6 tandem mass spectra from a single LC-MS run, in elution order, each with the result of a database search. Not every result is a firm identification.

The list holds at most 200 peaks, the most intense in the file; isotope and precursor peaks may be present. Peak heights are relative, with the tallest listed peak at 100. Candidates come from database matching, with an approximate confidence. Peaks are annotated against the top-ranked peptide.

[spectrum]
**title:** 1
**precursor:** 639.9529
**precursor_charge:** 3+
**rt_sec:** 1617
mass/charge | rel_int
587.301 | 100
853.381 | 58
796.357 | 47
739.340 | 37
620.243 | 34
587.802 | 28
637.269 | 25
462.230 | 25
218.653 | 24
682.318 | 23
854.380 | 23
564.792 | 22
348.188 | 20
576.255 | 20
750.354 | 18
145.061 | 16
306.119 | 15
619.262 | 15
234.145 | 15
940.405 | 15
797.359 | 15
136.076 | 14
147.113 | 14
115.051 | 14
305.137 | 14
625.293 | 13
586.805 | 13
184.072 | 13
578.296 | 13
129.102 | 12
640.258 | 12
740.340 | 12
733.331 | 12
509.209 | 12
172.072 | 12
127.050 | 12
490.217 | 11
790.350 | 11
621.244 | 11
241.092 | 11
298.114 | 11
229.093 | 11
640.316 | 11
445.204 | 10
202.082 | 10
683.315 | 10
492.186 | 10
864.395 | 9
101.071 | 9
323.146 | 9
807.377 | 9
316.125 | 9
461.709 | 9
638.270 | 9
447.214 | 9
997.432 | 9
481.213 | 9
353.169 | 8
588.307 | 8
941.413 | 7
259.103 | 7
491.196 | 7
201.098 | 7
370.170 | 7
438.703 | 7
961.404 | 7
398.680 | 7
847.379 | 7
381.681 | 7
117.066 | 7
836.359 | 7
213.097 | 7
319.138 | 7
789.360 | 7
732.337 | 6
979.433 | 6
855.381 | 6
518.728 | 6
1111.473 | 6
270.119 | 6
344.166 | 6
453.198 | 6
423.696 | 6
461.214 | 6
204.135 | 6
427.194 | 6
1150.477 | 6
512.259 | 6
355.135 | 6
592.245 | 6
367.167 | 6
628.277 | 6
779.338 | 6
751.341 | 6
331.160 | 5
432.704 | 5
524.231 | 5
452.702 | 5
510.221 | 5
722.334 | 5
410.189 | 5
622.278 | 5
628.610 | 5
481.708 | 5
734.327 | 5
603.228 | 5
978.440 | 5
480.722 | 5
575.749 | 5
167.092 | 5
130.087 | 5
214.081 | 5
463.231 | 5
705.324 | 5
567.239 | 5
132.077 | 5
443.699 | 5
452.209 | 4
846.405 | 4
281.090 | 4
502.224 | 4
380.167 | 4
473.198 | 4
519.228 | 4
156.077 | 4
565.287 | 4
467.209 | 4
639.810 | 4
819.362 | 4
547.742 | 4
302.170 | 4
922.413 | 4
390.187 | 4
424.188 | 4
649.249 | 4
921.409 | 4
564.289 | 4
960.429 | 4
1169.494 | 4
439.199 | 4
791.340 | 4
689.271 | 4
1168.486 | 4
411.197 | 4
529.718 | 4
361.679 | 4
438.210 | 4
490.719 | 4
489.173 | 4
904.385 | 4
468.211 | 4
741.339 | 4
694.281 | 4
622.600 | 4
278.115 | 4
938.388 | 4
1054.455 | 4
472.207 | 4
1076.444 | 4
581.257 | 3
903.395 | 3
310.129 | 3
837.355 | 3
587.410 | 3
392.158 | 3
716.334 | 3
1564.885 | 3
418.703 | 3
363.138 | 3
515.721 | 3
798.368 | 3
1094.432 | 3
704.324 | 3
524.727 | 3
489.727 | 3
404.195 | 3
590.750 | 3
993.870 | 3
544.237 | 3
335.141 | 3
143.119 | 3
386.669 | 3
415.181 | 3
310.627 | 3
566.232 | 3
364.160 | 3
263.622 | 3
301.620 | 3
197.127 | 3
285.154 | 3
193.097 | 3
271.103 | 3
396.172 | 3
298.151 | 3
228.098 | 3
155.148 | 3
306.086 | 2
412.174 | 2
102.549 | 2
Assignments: a1+ (101.071), int(GG) (115.051), int(GS-CO) (117.066), int(GS-H2O) (127.050), y1-H2O+ (129.102), y1-NH3+ (130.087), imm(Y) (136.076), int(GS) (145.061), y1+ (147.113), int(GGG) (172.072), int(NS-H2O) (184.072), int(NN-CO) (201.098), int(NS) (202.082), int(NN) (229.093), y2+ (234.145), int(GGGS) (259.103), int(YN) (278.115), int(LGGG) (285.154), int(NNS-H2O) (298.114), b2-H2O+ (305.137), b2-NH3+ (306.119), b5-H2O++ (310.129), int(NNS) (316.125), b5++ (319.138), b2+ (323.146), y3-NH3+ (331.160), y3+ (348.188), b3-NH3+ (363.138), b6-NH3++ (367.167), y7++ (370.170), b3+ (380.167), int(YNN) (392.158), y8++ (398.680), b7++ (404.195), b8-H2O++ (423.696), b8-NH3++ (424.188), y9++ (427.194), b8++ (432.704), y4-NH3+ (445.204), b9-H2O++ (452.209), b9-NH3++ (452.702), b9++ (461.214), y10-H2O++ (461.709), y4+ (462.230), y4+ isotope (463.231), b10-H2O++ (480.722), b10-NH3++ (481.213), b10++ (489.727), y11-H2O++ (490.217), y11-H2O++ isotope (490.719), b4-H2O+ (491.196), b4-NH3+ (492.186), b4+ (509.209), y12-H2O++ (518.728), y12-H2O++ isotope (519.228), b11-H2O++ (524.231), y14-H2O++ (575.749), b13-H2O++ (581.257), b5-H2O+ (619.262), b5-NH3+ (620.243), b5-NH3+ isotope (621.244), y5+ (625.293), b5+ (637.269), b5+ isotope (638.270), y6+ (682.318), y6+ isotope (683.315), y16++ (705.324), b6-H2O+ (732.337), b6-NH3+ (733.331), y7+ (739.340), y7+ isotope (740.340), y7+ 2nd isotope (741.339), b6+ (750.354), y8-NH3+ (779.338), b7-H2O+ (789.360), b7-NH3+ (790.350), y8+ (796.357), y8+ isotope (797.359), y8+ 2nd isotope (798.368), b7+ (807.377), y9-NH3+ (836.359), b8-NH3+ (847.379), y9+ (853.381), y9+ isotope (854.380), y9+ 2nd isotope (855.381), b8+ (864.395), b9-NH3+ (904.385), b9+ (921.409), b9+ isotope (922.413), y10+ (940.405), y10+ isotope (941.413), b10-H2O+ (960.429), b10-NH3+ (961.404), b10+ (978.440), y11-H2O+ (979.433), y11+ (997.432), y12+ (1054.455), y13+ (1111.473), y14-H2O+ (1150.477), y14+ (1168.486), y14+ isotope (1169.494)
Best match: QH[Carbamidomethyl]GEQLGGGGSGGGGYNNSK, probability 40%; alternatively [Carbamidomethyl]-QHGEQLGGGGSGGGGYNNSK, probability 30%

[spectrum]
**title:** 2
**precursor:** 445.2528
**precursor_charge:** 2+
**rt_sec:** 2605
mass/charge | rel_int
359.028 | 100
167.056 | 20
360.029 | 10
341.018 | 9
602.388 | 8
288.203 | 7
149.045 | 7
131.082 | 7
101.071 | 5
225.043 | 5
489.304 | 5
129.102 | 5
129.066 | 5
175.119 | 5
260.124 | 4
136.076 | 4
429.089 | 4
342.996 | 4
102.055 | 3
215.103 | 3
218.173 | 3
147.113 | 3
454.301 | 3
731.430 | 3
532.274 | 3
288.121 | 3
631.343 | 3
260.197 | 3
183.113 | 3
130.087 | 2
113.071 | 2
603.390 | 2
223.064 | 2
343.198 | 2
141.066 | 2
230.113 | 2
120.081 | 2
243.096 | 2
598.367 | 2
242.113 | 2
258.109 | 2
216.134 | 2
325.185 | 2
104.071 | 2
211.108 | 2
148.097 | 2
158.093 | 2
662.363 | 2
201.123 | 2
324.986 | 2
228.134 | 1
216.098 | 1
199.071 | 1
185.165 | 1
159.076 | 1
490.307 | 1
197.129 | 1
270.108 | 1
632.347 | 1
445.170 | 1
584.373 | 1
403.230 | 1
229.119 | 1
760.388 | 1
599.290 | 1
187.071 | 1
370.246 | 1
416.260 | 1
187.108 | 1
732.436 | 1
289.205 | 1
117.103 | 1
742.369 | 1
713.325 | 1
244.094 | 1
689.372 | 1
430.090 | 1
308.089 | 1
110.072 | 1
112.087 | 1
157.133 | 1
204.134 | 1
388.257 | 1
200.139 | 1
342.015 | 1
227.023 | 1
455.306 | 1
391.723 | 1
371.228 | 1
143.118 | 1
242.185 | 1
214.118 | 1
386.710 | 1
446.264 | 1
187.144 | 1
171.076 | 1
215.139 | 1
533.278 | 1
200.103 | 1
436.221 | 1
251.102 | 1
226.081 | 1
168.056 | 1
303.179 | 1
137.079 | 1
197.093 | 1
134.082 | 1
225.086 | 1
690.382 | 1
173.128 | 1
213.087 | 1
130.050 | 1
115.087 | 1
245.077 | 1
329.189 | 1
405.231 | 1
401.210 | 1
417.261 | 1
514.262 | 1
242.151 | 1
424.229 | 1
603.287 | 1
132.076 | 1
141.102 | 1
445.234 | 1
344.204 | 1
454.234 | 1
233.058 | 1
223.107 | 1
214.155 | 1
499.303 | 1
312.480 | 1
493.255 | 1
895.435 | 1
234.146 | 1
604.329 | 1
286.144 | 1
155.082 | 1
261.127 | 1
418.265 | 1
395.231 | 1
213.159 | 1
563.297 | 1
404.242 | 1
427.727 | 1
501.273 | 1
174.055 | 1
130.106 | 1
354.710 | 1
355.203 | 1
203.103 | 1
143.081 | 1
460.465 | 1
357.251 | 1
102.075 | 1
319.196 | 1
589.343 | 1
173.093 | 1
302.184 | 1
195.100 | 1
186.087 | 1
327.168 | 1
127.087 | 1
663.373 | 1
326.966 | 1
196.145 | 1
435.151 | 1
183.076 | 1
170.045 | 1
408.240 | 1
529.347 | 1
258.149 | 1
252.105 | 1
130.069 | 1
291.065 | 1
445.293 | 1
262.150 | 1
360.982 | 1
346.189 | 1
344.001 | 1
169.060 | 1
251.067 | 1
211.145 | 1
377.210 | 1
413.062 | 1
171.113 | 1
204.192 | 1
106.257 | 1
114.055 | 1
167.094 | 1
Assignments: imm(Q) (101.071), imm(E) (102.055), imm(Q) isotope (102.075), y1-H2O+ (129.102), y1-NH3+ (130.087), a1+ (131.082), y1+ (147.113), b1+ (159.076), y2-H2O+ (242.185), a2+ (260.124), y2+ (260.197), a2+ isotope (261.127), b2-H2O+ (270.108), b2+ (288.121), y3-H2O+ (370.246), y3-NH3+ (371.228), y3+ (388.257), y4+ (489.304), y4+ isotope (490.307), y5-H2O+ (584.373), y5+ (602.388), y5+ isotope (603.390), y6+ (731.430), y6+ isotope (732.436)
Best match: [Carbamidomethyl]-TELTQIK, probability 40%

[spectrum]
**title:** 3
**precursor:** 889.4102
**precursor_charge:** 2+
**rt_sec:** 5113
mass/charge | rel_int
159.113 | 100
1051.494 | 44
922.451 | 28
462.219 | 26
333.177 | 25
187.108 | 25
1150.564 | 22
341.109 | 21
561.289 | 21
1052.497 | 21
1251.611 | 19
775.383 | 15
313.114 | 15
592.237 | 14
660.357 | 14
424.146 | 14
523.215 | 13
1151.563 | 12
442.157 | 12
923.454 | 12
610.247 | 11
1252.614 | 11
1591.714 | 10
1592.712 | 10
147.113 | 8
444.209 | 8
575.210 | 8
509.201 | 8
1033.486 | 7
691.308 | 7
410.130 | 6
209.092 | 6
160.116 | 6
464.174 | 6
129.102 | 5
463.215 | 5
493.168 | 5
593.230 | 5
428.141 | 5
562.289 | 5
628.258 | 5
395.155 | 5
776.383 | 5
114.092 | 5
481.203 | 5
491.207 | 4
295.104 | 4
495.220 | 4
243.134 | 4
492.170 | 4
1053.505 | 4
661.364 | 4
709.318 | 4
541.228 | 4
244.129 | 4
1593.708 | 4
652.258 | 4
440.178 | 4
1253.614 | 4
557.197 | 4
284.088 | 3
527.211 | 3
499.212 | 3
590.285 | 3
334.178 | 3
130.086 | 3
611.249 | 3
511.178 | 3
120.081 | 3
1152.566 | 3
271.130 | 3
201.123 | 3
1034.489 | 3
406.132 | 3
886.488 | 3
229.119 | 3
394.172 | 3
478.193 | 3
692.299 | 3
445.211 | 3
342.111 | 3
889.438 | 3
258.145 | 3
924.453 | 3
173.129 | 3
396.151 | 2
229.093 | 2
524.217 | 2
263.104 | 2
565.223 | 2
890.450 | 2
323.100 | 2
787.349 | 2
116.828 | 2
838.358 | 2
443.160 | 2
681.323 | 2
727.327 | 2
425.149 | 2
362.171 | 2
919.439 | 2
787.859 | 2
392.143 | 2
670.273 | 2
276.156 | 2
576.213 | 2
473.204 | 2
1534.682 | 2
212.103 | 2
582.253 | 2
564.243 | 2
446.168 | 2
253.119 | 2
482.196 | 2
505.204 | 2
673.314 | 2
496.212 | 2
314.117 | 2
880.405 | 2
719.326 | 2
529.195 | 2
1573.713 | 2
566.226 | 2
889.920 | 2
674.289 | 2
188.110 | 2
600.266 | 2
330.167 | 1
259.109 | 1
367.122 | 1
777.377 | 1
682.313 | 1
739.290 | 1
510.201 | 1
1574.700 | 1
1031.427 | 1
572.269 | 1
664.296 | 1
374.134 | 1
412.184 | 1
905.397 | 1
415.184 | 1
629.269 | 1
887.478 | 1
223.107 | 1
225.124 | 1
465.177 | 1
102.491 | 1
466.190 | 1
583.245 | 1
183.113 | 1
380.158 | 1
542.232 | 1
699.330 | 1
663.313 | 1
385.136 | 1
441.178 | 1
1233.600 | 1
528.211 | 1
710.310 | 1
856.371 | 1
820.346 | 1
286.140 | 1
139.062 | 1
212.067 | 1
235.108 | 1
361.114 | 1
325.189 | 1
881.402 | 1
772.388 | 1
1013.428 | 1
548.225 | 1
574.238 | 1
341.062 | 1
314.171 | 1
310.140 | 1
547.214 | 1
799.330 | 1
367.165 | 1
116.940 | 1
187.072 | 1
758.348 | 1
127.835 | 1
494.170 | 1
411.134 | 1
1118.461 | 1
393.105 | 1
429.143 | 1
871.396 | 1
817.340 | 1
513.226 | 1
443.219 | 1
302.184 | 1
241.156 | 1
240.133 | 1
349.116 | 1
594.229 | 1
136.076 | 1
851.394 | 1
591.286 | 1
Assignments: imm(F) (120.081), y1-H2O+ (129.102), y1-NH3+ (130.086), y1+ (147.113), a2+ (159.113), a2+ isotope (160.116), int(TV-CO) (173.129), int(TV-H2O) (183.113), int(GE) (187.072), b2+ (187.108), b2+ isotope (188.110), int(TV) (201.123), int(GD[Dehydrated]G) (212.067), int(VE) (229.119), int(FD-CO) (235.108), b3+ (244.129), y2-H2O+ (258.145), int(FD) (263.104), y2+ (276.156), int(D[Dehydrated]GE) (284.088), int(VEG) (286.140), int(DVV) (314.171), int(ETV) (330.167), y3+ (333.177), y3+ isotope (334.178), int(GD[Dehydrated]GE) (341.109), int(GD[Dehydrated]GE) isotope (342.111), int(FDV) (362.171), int(EFD-H2O) (374.134), b5-H2O+ (380.158), int(D[Dehydrated]GET) (385.136), int(EFD) (392.143), int(VEGE) (415.184), y4-H2O+ (444.209), y4-H2O+ isotope (445.211), y4+ (462.219), a6+ (499.212), b6-H2O+ (509.201), b6-H2O+ isotope (510.201), b6+ (527.211), b6+ isotope (528.211), y5+ (561.289), y5+ isotope (562.289), a7+ (600.266), b7-H2O+ (610.247), b7-H2O+ isotope (611.249), b7+ (628.258), y6+ (660.357), y6+ isotope (661.364), y12-NH3++ (682.313), a8+ (699.330), b8-H2O+ (709.318), b8+ (727.327), y7+ (775.383), y7+ isotope (776.383), y15-H2O++ (787.349), b9-H2O+ (838.358), b9+ (856.371), prec-H2O++ (880.405), y8+ (922.451), y8+ isotope (923.454), y8+ 2nd isotope (924.453), y9-H2O+ (1033.486), y9-H2O+ isotope (1034.489), y9+ (1051.494), y9+ isotope (1052.497), y9+ 2nd isotope (1053.505), b11+ (1118.461), y10+ (1150.564), y10+ isotope (1151.563), y10+ 2nd isotope (1152.566), y11-H2O+ (1233.600), y11+ (1251.611), y11+ isotope (1252.614), y11+ 2nd isotope (1253.614), y14+ (1534.682), y15-H2O+ (1573.713), y15+ (1591.714), y15+ isotope (1592.712), y15+ 2nd isotope (1593.708)
Best match: SVGD[Dehydrated]GETVEFDVVEGEK, probability 65%; alternatively SVGDGE[Dehydrated]TVEFDVVEGEK, probability 25%

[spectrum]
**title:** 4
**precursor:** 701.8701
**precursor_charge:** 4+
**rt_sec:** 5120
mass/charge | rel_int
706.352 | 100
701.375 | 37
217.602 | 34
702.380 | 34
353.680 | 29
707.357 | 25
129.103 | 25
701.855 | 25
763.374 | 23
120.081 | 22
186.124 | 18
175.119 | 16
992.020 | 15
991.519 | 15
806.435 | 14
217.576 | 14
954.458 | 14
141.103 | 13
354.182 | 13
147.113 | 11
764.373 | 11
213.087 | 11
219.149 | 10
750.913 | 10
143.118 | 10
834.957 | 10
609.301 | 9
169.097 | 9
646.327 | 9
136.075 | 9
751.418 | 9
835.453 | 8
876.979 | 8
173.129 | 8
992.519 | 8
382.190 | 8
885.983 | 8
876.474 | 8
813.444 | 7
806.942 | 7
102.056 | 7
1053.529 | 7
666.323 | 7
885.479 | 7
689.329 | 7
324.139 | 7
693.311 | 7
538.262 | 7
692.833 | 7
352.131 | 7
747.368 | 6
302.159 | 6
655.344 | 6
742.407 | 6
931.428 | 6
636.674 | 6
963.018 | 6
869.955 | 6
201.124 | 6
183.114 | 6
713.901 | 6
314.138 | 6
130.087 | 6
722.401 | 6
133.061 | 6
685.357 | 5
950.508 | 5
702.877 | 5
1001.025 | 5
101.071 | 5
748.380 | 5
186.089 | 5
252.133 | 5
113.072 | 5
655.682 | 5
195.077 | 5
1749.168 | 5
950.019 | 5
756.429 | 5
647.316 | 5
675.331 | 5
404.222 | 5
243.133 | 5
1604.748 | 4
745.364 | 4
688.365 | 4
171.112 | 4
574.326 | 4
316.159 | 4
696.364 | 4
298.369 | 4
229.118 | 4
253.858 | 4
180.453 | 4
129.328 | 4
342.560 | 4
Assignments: imm(E) (102.056), imm(F) (120.081), imm(Y) (136.075), y1+ (175.119), b1+ (186.124), y6++ (353.680), y6++ isotope (354.182), y4+ (538.262), y5+ (609.301), y6-NH3+ (689.329), y6+ (706.352), y6+ isotope (707.357), b13-NH3++ (742.407), b13++ (750.913), b13++ isotope (751.418), b7+ (813.444), b15++ (834.957), b15++ isotope (835.453), b16-H2O++ (876.474), b16-H2O++ isotope (876.979), b16++ (885.479), b16++ isotope (885.983), b18-H2O++ (991.519), b18-H2O++ isotope (992.020), b18-H2O++ 2nd isotope (992.519)
Best match: [Carbamidomethyl]-KVNVTVDYIRPASPATETVPAFSER, probability 20%; alternatively KVNVTVD[Carbamidomethyl]YIRPASPATETVPAFSER, probability 5%

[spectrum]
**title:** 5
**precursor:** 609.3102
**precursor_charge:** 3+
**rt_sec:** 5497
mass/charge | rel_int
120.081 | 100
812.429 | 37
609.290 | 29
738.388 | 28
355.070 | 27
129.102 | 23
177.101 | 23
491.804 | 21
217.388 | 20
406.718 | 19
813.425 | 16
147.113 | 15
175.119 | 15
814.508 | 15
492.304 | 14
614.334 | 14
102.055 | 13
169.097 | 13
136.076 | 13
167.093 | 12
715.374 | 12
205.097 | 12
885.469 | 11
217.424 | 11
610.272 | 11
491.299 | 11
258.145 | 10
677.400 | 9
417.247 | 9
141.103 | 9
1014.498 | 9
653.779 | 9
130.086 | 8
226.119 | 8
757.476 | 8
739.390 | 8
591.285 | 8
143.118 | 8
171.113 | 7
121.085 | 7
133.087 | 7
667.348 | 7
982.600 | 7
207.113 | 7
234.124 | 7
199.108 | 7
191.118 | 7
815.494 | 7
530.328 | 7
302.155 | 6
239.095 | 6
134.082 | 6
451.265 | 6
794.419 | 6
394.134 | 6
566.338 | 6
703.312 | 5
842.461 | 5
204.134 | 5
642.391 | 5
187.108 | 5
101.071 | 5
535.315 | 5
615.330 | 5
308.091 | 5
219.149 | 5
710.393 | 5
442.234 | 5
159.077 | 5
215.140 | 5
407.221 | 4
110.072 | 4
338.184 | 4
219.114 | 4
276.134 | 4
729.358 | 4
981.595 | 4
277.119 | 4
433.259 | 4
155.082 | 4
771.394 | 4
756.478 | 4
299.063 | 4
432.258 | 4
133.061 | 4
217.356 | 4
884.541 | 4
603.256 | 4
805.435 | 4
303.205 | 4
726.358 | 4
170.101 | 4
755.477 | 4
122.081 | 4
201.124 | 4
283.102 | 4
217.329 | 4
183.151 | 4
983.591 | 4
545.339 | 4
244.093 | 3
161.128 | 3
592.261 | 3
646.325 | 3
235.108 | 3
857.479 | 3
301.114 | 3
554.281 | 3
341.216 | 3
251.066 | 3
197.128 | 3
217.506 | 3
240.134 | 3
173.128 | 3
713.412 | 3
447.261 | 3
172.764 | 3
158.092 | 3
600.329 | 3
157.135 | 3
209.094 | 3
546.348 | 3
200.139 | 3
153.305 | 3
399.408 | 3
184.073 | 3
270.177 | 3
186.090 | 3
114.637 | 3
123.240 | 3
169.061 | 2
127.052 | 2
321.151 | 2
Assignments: imm(E) (102.055), imm(F) (120.081), imm(F) isotope (121.085), imm(Y) (136.076), y1-NH3+ (158.092), y1+ (175.119), int(PGA) (226.119), a2+ (258.145), y2-NH3+ (321.151), y2+ (338.184), y6++ (406.718), y6++ isotope (407.221), b3+ (442.234), y3+ (451.265), y4+ (614.334), b6+ (667.348), a7+ (710.393), y5+ (715.374), b7+ (738.388), b7+ isotope (739.390), y6-H2O+ (794.419), y6+ (812.429), b8+ (885.469), b9+ (1014.498)
Best match: D[Carbamidomethyl]IRPGAAFEPTYIYR, probability 35%; alternatively [Carbamidomethyl]-DIRPGAAFEPTYIYR, probability 30%

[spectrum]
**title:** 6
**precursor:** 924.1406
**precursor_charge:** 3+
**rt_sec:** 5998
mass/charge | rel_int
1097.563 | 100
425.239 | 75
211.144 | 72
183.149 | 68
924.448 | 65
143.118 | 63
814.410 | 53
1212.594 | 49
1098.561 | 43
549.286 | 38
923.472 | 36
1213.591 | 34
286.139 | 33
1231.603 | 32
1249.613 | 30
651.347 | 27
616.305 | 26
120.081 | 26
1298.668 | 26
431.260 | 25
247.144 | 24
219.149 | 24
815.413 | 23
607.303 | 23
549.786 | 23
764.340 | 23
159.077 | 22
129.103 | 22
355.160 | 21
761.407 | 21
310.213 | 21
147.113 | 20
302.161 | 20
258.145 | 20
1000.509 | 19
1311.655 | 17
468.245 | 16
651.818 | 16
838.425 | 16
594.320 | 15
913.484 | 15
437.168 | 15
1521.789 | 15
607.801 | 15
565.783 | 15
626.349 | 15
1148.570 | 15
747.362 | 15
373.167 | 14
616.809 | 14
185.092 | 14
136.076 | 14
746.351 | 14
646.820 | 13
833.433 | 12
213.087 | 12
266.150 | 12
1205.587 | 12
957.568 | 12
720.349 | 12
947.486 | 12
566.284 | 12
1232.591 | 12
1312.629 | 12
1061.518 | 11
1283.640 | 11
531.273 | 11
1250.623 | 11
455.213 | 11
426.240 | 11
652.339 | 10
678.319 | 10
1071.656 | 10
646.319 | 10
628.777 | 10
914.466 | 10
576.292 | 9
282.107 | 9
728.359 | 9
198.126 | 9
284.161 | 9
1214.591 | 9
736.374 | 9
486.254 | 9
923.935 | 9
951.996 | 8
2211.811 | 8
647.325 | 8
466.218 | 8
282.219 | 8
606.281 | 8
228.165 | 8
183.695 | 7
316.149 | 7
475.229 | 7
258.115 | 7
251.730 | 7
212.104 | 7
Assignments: y1-H2O+ (129.103), imm(Y) (136.076), y1+ (147.113), int(IP-CO) (183.149), int(PS) (185.092), int(IP) (211.144), int(DP) (213.087), a2+ (258.145), int(PSV-H2O) (266.150), int(PSV) (284.161), b2+ (286.139), int(PLV) (310.213), b3-H2O+ (355.160), b3+ (373.167), int(PLVD) (425.239), int(PLVD) isotope (426.240), y4+ (431.260), b4-H2O+ (468.245), b4+ (486.254), b9++ (531.273), y10++ (549.286), y10++ isotope (549.786), b10-H2O++ (565.783), b10-H2O++ isotope (566.284), int(PHLNN) (576.292), y5+ (594.320), b11-H2O++ (616.305), b11-H2O++ isotope (616.809), y6+ (651.347), y14++ (761.407), y7+ (814.410), y7+ isotope (815.413), y8+ (913.484), b8+ (947.486), y9+ (1000.509), b9+ (1061.518), y10+ (1097.563), y10+ isotope (1098.561), b10+ (1148.570), y11+ (1212.594), y11+ isotope (1213.591), y11+ 2nd isotope (1214.591), b11-H2O+ (1231.603), b11+ (1249.613), b11+ isotope (1250.623), y12+ (1311.655), b24++ (1312.629), y14+ (1521.789)
Best match: ID[Carbamidomethyl]SIPHLNNSTPLVDPSVYGYGVQK, probability 40%; alternatively [Carbamidomethyl]-IDSIPHLNNSTPLVDPSVYGYGVQK, probability 30%

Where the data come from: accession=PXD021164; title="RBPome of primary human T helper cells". Sampled organism(s): Homo sapiens. Recorded for this sample: material: CD4+ T helper cells (TH0 culture); treatment: UV crosslinking; extract: oligo-dT RNA interactome capture eluate, RNase treated. The peptides come from proteins digested with trypsin. These are HCD spectra acquired on Q Exactive HF.